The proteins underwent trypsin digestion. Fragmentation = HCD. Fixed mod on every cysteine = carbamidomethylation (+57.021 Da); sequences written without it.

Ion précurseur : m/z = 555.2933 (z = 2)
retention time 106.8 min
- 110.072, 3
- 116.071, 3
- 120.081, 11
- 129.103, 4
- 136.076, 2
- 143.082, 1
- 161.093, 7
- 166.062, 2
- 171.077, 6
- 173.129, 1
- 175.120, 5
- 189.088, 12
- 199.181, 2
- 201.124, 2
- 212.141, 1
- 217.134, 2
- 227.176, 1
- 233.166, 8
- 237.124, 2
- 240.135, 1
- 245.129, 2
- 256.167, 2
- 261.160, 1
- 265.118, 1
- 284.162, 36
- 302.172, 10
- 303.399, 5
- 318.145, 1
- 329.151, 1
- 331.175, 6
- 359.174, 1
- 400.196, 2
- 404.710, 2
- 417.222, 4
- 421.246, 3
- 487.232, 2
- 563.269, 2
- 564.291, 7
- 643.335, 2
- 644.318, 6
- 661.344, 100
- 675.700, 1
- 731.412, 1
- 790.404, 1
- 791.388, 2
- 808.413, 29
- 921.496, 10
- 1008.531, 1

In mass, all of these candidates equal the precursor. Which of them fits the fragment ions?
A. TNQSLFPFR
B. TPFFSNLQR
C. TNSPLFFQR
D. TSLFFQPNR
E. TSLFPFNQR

TSLFPFNQR, candidate E. The number of matched b and y ions is 2 for A, 2 for B, 2 for C, 9 for D and 11 for E.

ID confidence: 0.99
Fragment assignments: 661.34: y5, 284.16: b3-H2O, 808.41: y6, 189.09: b2, 120.08: immonium F, 921.50: y7, 302.17: b3, 233.17: int. LF-CO, 161.09: a2, 564.29: y4, 644.32: y5-NH3, 171.08: b2-H2O, 331.18: y5(2+), 175.12: y1, 417.22: y3, 400.20: y3-NH3, 404.71: y6(2+), 217.13: int. FP-CO, 245.13: int. FP, 487.23: int. PFNQ, 201.12: int. SL, 791.39: y6-NH3, 261.16: int. LF, 173.13: int. SL-CO, 1008.53: y8, 359.17: int. PFN